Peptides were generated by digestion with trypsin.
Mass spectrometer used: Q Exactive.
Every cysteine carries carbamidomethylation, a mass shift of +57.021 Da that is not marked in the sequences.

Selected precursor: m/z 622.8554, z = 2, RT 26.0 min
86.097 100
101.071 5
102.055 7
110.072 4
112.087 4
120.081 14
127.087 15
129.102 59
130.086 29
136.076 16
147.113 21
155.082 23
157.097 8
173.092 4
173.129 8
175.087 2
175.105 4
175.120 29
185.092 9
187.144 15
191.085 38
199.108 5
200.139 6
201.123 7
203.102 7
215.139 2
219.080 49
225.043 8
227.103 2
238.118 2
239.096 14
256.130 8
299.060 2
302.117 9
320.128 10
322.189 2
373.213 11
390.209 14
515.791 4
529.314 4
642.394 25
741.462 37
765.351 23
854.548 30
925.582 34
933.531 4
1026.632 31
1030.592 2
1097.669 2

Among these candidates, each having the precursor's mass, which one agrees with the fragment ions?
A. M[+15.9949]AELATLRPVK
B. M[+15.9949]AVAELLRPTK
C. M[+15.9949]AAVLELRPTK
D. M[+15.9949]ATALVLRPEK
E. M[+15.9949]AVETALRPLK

Result: D, M[+15.9949]ATALVLRPEK. Matches among the b and y ions: 4 for A, 4 for B, 4 for C, 11 for D and 4 for E.

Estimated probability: 0.99
Marked peaks: 86.097 is imm. L/I, 102.055 is imm. E, 112.087 is imm. R-NH3, 129.102 is y1-H2O, 130.086 is y1-NH3, 147.113 is y1, 155.082 is b2-CH4SO, 173.092 is internal AT, 191.085 is a2, 199.108 is internal PE-CO, 219.080 is b2, 227.103 is internal PE, 256.130 is b3-CH4SO, 302.117 is b3-H2O, 320.128 is b3, 373.213 is y3, 529.314 is y4, 642.394 is y5, 741.462 is y6, 854.548 is y7, 925.582 is y8, 1026.632 is y9, 1097.669 is y10